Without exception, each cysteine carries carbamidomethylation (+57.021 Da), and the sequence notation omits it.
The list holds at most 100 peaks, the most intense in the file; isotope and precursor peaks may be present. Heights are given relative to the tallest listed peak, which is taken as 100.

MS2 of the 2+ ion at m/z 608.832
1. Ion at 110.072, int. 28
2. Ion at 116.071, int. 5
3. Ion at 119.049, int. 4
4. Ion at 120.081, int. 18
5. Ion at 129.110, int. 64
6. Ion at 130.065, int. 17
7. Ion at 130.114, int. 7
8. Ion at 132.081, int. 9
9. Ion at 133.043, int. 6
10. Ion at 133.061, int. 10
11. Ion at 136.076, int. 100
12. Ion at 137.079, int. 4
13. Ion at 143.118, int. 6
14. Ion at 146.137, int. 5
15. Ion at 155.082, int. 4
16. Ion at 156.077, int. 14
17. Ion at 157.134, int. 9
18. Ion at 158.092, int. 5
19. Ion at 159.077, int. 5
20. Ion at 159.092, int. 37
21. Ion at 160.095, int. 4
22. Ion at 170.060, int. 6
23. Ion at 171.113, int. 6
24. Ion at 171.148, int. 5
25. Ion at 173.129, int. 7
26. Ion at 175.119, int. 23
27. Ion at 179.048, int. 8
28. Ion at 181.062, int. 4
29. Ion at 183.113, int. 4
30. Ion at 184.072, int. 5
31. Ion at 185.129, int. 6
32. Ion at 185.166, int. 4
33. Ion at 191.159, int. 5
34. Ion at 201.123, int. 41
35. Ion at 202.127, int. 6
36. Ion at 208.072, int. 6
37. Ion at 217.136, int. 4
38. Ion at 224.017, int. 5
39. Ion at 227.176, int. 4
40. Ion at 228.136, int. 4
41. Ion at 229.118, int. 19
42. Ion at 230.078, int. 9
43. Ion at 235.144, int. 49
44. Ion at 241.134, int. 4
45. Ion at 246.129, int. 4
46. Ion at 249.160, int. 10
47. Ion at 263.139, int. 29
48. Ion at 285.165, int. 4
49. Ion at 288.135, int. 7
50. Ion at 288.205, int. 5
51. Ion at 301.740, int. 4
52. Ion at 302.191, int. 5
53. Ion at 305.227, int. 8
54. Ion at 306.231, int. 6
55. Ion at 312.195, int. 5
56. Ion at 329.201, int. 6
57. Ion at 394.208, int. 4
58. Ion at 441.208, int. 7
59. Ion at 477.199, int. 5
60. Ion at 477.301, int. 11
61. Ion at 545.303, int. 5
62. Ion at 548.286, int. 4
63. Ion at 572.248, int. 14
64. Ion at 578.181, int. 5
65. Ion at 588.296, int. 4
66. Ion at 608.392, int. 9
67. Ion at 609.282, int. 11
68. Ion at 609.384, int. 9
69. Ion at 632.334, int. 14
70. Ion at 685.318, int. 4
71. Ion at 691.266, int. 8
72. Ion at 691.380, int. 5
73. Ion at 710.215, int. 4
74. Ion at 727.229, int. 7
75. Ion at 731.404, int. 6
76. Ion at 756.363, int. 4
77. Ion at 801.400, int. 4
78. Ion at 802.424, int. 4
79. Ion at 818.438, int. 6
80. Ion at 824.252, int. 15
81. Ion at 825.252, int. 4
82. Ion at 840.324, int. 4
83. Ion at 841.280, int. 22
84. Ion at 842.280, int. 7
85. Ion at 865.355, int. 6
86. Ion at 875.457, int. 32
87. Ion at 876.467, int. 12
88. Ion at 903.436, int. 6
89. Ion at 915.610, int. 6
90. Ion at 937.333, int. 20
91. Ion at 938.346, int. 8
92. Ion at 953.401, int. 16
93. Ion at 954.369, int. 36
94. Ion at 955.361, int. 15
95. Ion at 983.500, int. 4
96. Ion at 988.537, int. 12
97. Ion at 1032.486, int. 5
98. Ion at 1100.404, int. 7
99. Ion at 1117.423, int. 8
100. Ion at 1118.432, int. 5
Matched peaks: y1 +R (175.12), y2 +I (288.21), y4 +EQ (545.30), y5 +S (632.33), y6 +V (731.40), y7 +S (818.44), y8 +G (875.46), y9 +L (988.54), b2 +DI (229.12), b8 (801.40), y1-NH3 (158.09), a2 (201.12), a2 13C (202.13), y8 13C (876.47)
Sequence: DILGSVSEQIR (near certain, 99%)
Mods: none; Elemental formula: C51H89N15O19; Bond coverage: 9 of 10; From protein: Calcium/calmodulin-dependent protein kinase type 1B (PNCK, Q6P2M8); Protein positions: 279-289; Residues whose order the peaks leave open: D1-I2

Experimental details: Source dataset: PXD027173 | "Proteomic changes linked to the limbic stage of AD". Material from Homo sapiens was analysed. Digestion protease: trypsin. Spectra from Q Exactive HF, fragmentation method HCD.